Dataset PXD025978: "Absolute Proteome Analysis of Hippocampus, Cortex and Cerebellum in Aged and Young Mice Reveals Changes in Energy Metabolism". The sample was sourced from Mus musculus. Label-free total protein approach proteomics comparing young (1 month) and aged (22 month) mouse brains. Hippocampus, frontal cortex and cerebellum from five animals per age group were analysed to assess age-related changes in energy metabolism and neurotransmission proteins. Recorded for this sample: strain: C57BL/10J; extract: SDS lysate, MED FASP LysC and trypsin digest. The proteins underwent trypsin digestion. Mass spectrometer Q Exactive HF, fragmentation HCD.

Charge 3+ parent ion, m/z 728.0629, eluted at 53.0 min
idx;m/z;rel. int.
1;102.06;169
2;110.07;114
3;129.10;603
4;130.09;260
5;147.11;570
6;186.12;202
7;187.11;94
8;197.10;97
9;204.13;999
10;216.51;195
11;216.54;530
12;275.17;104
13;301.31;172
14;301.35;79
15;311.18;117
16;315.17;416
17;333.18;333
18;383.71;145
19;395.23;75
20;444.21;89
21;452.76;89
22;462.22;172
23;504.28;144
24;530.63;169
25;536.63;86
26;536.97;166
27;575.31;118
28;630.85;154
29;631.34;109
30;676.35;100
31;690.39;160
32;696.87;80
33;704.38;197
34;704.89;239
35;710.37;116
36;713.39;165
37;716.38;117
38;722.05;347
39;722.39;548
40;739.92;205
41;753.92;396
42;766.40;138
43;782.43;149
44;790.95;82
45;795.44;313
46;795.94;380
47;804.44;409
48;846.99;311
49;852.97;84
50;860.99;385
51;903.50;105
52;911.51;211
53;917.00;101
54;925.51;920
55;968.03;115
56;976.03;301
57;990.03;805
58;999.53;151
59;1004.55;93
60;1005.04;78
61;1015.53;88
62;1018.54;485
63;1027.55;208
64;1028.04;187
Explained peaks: y1 (147.11) | y2 (204.13) | y3 (333.18) | y4 (462.22) | y6 (676.35) | b12++ (630.85) | b13++ (704.38) | b14++ (753.92) | b15++ (804.44) | b16++ (860.99) | b17++ (925.51) | b18++ (990.03) | b19++ (1018.54) | y1-H2O (129.10) | y1-NH3 (130.09) | y2-H2O (186.12) | y2-NH3 (187.11) | y3-H2O (315.17) | y4-H2O (444.21) | y18-H2O++ (976.03) | b2-NH3 (197.10) | b8-NH3++ (452.76) | b15-H2O++ (795.44) | b17-NH3++ (917.00) | p-H2O+++ (722.05) | p-NH3+++ (722.39) | Imm-E (102.06) | Imm-H (110.07) | b13++ iso1 (704.89) | b15-H2O++ iso1 (795.94)
Peptide: GRLSLHRTPAGNFVTLEEGK (prob. 90%)
Calculated monoisotopic mass: 2181.1654 Da; Intensity explained: 67%; Cleavages seen: 8 of 19; Protein: Nicotinamide phosphoribosyltransferase (Nampt, Q99KQ4)